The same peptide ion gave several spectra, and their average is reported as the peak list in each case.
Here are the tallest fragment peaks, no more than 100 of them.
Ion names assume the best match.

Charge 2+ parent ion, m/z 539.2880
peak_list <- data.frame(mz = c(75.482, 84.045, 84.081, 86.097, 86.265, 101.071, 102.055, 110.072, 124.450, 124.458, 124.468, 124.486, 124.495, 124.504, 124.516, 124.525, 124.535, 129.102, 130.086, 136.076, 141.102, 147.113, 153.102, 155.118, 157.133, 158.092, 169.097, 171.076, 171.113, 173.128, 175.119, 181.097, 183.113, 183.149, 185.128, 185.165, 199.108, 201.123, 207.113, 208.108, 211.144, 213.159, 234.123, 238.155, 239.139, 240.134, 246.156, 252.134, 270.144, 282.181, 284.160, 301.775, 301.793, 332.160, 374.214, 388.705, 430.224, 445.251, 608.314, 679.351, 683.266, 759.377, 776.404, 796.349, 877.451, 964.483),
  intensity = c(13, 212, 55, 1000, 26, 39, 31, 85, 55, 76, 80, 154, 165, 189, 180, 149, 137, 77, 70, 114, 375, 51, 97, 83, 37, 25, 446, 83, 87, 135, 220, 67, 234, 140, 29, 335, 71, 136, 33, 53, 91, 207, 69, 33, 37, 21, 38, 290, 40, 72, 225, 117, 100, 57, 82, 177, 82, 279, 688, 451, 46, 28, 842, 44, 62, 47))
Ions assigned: 175.119 y1+; 246.156 y2+; 374.214 y3+; 445.251 y4+; 608.314 y5+; 679.351 y6+; 776.404 y7+; 388.705 y7++; 877.451 y8+; 964.483 y9+; 201.123 b2+; 158.092 y1-NH3+; 759.377 y7-NH3+; 430.224 y8-H2O++; 183.113 b2-H2O+; 284.160 b3-H2O+; 173.128 a2+; 141.102 internal-PA-CO; 169.097 internal-PA; 171.113 internal-TP-CO; 181.097 internal-TP-H2O; 199.108 internal-TP; 252.134 internal-TPA-H2O; 270.144 internal-TPA; 332.160 internal-PAY; 84.045 immonium Q-NH3; 86.097 immonium L/I; 101.071 immonium Q; 136.076 immonium Y
Possible identities:
  LSTPAYAQAR	confident
PTMs: none
Intensity explained: 66%
Order taken from the database: none

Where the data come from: Material from Escherichia coli was analysed. Ions fragmented via HCD.